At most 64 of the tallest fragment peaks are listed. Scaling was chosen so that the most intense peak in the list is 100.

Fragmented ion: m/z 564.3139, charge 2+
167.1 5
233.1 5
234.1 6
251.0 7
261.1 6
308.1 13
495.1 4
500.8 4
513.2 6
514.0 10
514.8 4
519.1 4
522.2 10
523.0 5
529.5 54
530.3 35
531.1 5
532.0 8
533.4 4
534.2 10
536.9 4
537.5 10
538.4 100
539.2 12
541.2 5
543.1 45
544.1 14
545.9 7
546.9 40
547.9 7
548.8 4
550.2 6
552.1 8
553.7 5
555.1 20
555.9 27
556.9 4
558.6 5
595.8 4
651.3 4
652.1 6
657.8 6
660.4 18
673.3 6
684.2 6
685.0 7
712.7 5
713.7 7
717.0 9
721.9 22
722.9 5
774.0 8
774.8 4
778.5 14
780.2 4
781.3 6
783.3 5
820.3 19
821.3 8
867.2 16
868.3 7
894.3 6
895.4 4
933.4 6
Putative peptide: [Carbamidomethyl]-HLFTGPALSK [likely, 75%] or H[Carbamidomethyl]LFTGPALSK [long shot, 10%]
The doubt is over which residue is modified.
Fragment annotation, assuming the first:
- y2, 234.1
- y7, 673.3
- y8, 820.3
- y9, 933.4
- b2, 308.1
- b7, 781.3
- b8, 894.3
- a1, 167.1
- y8+i, 821.3
- b8+i, 895.4

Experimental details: Conditions of this sample: material: liver. The peptides come from proteins digested with trypsin. Dissociation method: CID. Fragment masses are of low resolution, good to about 0.5 m/z.